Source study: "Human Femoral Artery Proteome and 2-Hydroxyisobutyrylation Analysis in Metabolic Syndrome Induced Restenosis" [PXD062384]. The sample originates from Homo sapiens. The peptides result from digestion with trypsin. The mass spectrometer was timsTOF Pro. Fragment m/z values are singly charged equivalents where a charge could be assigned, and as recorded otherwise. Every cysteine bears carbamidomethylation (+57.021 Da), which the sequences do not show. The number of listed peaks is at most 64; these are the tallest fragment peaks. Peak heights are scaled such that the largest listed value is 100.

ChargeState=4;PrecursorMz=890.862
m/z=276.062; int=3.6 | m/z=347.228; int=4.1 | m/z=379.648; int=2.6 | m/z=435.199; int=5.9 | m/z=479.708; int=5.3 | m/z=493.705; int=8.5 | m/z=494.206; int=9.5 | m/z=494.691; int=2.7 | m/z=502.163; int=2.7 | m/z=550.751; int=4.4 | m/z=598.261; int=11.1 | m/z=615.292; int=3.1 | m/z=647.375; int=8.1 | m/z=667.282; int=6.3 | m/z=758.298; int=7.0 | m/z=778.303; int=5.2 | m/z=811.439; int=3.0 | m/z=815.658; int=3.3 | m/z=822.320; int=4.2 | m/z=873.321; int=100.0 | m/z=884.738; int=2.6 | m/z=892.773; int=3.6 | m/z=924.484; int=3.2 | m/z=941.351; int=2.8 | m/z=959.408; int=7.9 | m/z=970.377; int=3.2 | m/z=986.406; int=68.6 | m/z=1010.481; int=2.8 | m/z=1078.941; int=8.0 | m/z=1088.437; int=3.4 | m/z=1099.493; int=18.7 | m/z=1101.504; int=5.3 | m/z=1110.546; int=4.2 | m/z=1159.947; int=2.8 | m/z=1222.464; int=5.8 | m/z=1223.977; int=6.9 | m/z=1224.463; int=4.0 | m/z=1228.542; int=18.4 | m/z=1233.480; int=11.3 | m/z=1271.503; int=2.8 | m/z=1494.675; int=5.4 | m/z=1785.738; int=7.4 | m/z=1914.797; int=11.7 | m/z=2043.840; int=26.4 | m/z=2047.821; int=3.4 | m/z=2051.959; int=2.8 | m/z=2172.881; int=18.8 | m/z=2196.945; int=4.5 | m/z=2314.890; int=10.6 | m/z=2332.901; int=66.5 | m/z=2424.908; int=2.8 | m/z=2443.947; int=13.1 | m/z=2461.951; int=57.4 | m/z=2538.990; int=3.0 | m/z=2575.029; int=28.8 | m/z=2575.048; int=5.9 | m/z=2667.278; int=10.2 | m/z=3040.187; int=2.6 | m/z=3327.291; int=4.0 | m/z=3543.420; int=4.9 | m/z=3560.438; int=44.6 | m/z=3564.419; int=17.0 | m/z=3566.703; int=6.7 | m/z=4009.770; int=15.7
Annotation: 347.228 y3; 647.375 y6; 924.484 y8; 1110.546 y10; 1494.675 y13; 1785.738 y15; 1914.797 y16; 2043.840 y17; 2172.881 y18; 2332.901 y19; 778.303 y19+++; 2461.951 y20; 2575.029 y21; 435.199 b3; 598.261 b4; 758.298 b5; 379.648 b5++; 873.321 b6; 986.406 b7; 493.705 b7++; 1099.493 b8; 1228.542 b9; 3327.291 b26; 2314.890 y19-H2O; 2443.947 y20-H2O; 1222.464 y20-H2O++; 3560.438 parent; 494.206 b7++ M+1
Sequences that fit:
* RYDYCDILECEEECMHCSGENYDGKISK (confidence 99%)
Molecular formula: C145H218N40O55S5
Calculated monoisotopic mass: 3559.4095 Da
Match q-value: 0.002
Protein's organism: Homo sapiens
Neutral mass: 3559.419 Da